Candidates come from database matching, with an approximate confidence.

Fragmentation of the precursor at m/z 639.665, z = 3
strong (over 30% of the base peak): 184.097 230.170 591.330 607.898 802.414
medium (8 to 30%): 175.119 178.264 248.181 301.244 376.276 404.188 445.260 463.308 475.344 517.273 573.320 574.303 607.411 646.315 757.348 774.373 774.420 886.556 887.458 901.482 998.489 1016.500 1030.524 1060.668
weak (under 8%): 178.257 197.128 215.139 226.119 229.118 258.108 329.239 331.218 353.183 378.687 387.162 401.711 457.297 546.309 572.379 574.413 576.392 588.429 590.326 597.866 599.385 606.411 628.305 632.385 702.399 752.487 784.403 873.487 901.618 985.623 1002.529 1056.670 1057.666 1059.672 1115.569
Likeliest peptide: [+229.1629]-TNEK[+100.0160]VELQELNDR
Confidence: fairly high
Modified residues: a TMT 6/10/11-plex tag on the N-terminus and succinylation on K4
Calculated mass: 1915.9690 Da
Backbone bonds with an ion: 11 of 12
Observed mass: 1915.973 Da
Interpreted peaks: y1 = 175.119, tag ion = 230.170, b1 = 331.218, y6-H2O²⁺ = 378.687, y3-NH3 = 387.162, b4²⁺ = 401.711, y3 = 404.188, b2 = 445.260, y4 = 517.273, a3 = 546.309, b3 = 574.303, y5-H2O = 628.305, y5 = 646.315, y6-NH3 = 757.348, y6 = 774.373, a4 = 774.420, b4-H2O = 784.403, b4 = 802.414, a5 = 873.487, y7 = 887.458, b5 = 901.482, y8-H2O = 998.489, a6 = 1002.529, y8 = 1016.500, b6 = 1030.524, y9 = 1115.569

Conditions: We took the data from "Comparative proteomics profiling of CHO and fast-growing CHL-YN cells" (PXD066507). The material is from Cricetulus griseus. Conditions of this sample: tmt channels: CHO-K1-IgG cells, CHL-YN-IgG cells, lung tissue (triplicates); fraction: 23. For digestion, trypsin was used. The fragmentation method was HCD, and the measurements were made on Orbitrap Fusion Lumos.